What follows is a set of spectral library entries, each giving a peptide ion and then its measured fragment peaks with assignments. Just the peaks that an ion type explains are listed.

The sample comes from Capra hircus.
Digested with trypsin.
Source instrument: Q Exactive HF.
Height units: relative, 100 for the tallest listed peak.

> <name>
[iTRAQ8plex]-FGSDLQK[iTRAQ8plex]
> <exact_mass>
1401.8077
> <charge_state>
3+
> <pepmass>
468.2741
# peak_mz	Abundance	annotation
101.071	33	imm Q
305.208	39	intact tag
424.283	14	a1
451.316	75	y1
509.301	21	b2
561.360	8	y2-18
562.346	33	y2-17
578.319	9	b3-18
579.377	12	y2
596.331	10	b3
693.346	8	b4-18
711.357	100	b4
END
Match confidence: 99%

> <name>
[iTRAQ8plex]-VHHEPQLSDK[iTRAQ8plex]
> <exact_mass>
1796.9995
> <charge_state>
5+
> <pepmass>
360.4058
# peak_mz	Abundance	annotation
101.071	9	imm Q
102.055	5	imm E
110.071	100	imm H
302.170	14	b5^3
305.209	13	intact tag
339.203	6	PQL internal
339.701	30	b3^2
376.283	5	a1
404.222	39	b4^2
404.280	30	b1
451.315	20	y1
452.751	14	b5^2
513.341	13	a2
516.777	8	b6^2
541.336	42	b2
653.375	6	y3
678.404	4	b3
807.429	6	b4
END
Match confidence: 99%

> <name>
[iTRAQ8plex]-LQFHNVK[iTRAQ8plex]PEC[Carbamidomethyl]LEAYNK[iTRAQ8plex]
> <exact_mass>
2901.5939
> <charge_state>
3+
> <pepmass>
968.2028
# peak_mz	Abundance	annotation
110.072	59	imm H
305.210	68	intact tag
390.299	26	a1
399.176	16	FHN internal
415.742	25	b4^2
418.293	100	b1
451.315	59	y1
472.764	57	b5^2
546.354	92	b2
565.361	45	y2
665.423	30	a3
693.416	68	b3
728.420	24	y3
729.433	20	b7-18^2
738.447	41	b7^2
799.460	18	y4
830.476	36	b4
928.483	24	y5
944.525	85	b5
1015.591	21	a6
1043.587	43	b6
1427.719	40	y9
END
Match confidence: 99%

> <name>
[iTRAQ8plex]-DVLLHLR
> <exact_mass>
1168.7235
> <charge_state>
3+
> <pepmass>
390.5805
# peak_mz	Abundance	annotation
110.071	30	imm H
112.087	2	imm R-17
158.093	4	y1-17
175.119	29	y1
213.135	16	y3^2
223.156	10	LH-28 internal
251.150	22	LH internal
269.675	1	y4^2
271.177	3	y2-17
288.203	14	y2
364.235	6	LLH internal
408.235	9	y3-17
420.236	100	b1
425.262	27	y3
491.308	10	a2
519.304	26	b2
521.321	3	y4-17
538.345	26	y4
604.394	1	a3
632.391	6	b3
651.430	7	y5
END
Match confidence: 99%